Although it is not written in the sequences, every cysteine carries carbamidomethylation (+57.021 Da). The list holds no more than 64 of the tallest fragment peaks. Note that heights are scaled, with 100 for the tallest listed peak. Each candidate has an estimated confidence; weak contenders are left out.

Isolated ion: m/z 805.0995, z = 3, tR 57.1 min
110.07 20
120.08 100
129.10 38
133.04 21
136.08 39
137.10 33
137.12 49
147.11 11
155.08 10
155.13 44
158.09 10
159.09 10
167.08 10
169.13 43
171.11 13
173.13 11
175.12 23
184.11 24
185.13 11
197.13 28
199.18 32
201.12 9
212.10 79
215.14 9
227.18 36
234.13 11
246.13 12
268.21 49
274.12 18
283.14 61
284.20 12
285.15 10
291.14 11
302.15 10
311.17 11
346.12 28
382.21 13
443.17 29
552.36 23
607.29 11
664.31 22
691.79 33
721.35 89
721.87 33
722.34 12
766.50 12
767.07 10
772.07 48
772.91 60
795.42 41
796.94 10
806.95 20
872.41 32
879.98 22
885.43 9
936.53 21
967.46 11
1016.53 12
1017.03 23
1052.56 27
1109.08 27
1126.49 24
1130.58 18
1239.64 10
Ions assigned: 155.13 (y1 +K[Label:13C(6)15N(2)]), 268.21 (y2 +I), 552.36 (y5 +GNI), 766.50 (y7 +TL), 879.98 (y15++), 936.53 (y16++ +L), 1109.08 (y19++ +NAC), 772.07 (y20+++ +P), 197.13 (b2 +VP), 311.17 (b3 +N), 382.21 (b4 +A), 1016.53 (b9), 137.12 (y1-H2O), 885.43 (b8-H2O), 169.13 (a2), 283.14 (internal PNA), 285.15 (internal LGN), 346.12 (internal NAC), 443.17 (internal PNAC), 110.07 (imm H), 120.08 (imm F), 133.04 (imm C(cam))
Candidate peptides:
#1 VPNACLFTINK[Label:13C(6)15N(2)]EDHTLGNIIK[Label:13C(6)15N(2)]	0.99
Calculated mass: 2412.2806 Da
Mass error: -1.6 ppm
Matched intensity: 41%
Cleavages seen: 11 of 20
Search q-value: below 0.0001
Neutral mass: 2412.277 Da
Order taken from the database: F7-I9, N10-H14, T15-L16, G17-I19

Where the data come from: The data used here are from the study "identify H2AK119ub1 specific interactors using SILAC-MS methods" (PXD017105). Organism(s): Homo sapiens. The sample: strain: HEK293T; material: nuclear extract pull-down; extract: mononucleosome pull-down, in-gel digest; bait: H2AK119ub1 mononucleosome and unmodified H2A mononucleosome mixed. Proteins were cut into peptides with trypsin. MS/MS on Q Exactive, fragmentation by HCD.